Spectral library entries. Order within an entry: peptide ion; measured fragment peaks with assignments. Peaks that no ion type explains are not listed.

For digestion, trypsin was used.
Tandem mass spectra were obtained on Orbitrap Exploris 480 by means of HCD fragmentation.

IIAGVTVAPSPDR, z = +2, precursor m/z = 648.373
(175.12 11.6) (y1); (199.18 64.1) (a2);
(201.12 5.7) (int. VT); (227.18 31.1) (b2);
(228.14 6.7) (int. AGV); (242.15 6.1) (int. IAG);
(298.21 6.9) (b3); (327.24 2.3) (a4);
(329.18 5.0) (int. AGVT); (341.22 16.6) (int. IAGV);
(355.24 11.8) (b4); (370.17 2.3) (y3-NH3);
(387.20 3.3) (y3); (426.31 8.0) (a5);
(454.31 4.2) (b5); (537.34 6.4) (b6-H2O);
(554.26 3.9) (y5-NH3); (555.35 2.6) (b6);
(571.29 49.6) (y5); (625.30 2.3) (y6-NH3);
(636.41 2.6) (b7-H2O); (642.32 51.0) (y6);
(741.39 29.8) (y7); (842.44 90.4) (y8);
(941.51 11.9) (y9); (998.53 37.2) (y10);
(1069.57 100.0) (y11); (1182.66 3.8) (y12)
Assignment confidence: very high, 99%